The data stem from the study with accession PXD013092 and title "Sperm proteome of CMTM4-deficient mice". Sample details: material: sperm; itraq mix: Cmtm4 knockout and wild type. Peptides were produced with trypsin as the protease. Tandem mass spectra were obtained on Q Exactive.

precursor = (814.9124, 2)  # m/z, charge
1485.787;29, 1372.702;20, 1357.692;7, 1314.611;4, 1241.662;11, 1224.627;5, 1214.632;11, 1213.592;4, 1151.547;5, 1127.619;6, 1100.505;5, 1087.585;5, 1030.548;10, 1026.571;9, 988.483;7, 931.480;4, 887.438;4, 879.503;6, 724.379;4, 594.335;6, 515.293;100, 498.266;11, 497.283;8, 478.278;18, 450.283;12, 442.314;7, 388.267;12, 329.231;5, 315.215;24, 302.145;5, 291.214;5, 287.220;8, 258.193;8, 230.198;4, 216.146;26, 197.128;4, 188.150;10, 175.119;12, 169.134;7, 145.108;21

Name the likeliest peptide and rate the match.
(itraq4)-AVYYTWADPVGSR
Chance of being right: 99%

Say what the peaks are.
whole tag (145.108); int PV-CO (169.134); y1 (175.119); a1 (188.150); int PV (197.128); b1 (216.146); a2 (287.220); y3-NH3 (302.145); b2 (315.215); a3 (450.283); b3 (478.278); y5-H2O (497.283); y5-NH3 (498.266); y5 (515.293); b5-H2O (724.379); y8 (887.438); y9 (988.483); y10 (1151.547); y11 (1314.611)

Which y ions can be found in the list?
y1, y5, y8, y9, y10 and y11.

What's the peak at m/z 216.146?
m/z 216.146 = b1; the first residue (A), charge 1+.

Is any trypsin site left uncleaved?
None present.